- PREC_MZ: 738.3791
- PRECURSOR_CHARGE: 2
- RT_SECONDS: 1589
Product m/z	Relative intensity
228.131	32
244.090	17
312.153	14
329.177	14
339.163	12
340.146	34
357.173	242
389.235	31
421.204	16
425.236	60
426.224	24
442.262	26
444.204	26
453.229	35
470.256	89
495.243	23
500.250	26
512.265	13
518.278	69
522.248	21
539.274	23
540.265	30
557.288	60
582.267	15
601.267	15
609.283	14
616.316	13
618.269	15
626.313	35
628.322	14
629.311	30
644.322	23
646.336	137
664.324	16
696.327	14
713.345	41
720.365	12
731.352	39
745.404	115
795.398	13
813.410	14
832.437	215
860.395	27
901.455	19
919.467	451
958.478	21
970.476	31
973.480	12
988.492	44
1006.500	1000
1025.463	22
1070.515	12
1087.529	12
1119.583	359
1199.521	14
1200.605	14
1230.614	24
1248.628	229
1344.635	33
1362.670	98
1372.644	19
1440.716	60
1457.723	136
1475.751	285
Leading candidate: LNELSSSVQELEK, 99%
Mods: none | Chemical formula: C62H106N16O25 | Calculated monoisotopic mass: 1474.7515 Da | Error: -5.3 ppm | Share of listed intensity explained: 85% | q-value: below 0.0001 | From protein: MICOS complex subunit MIC60 (PDIGIT_LOCUS9221, A0A9W4UI49) | Position in protein: 76-88 | Measured neutral mass: 1474.744 Da
Fragment ions: 228.131 is b2 | 244.090 is int NE | 329.177 is a3 | 339.163 is b3-H2O | 340.146 is b3-NH3 | 357.173 is b3 | 389.235 is y3 | 442.262 is a4 | 444.204 is int NELS | 453.229 is b4-NH3 | 470.256 is b4 | 495.243 is y9-NH3^2+ | 518.278 is y4 | 539.274 is b5-H2O | 540.265 is b5-NH3 | 557.288 is b5 | 626.313 is b6-H2O | 628.322 is y5-H2O | 629.311 is y5-NH3 | 644.322 is b6 | 646.336 is y5 | 713.345 is b7-H2O | 731.352 is b7 | 745.404 is y6 | 832.437 is y7 | 901.455 is y8-H2O | 919.467 is y8 | 958.478 is b9 | 988.492 is y9-H2O | 1006.500 is y9 | 1087.529 is b10 | 1119.583 is y10 | 1200.605 is b11 | 1230.614 is y11-H2O | 1248.628 is y11 | 1362.670 is y12 | 1475.751 is parent

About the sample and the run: Species: Periconia digitata. Experimental condition: strain: Y3 (CNCM I-4278); material: mycelium. Proteolysis was carried out with trypsin. The mass spectrometer used for acquisition was timsTOF Pro.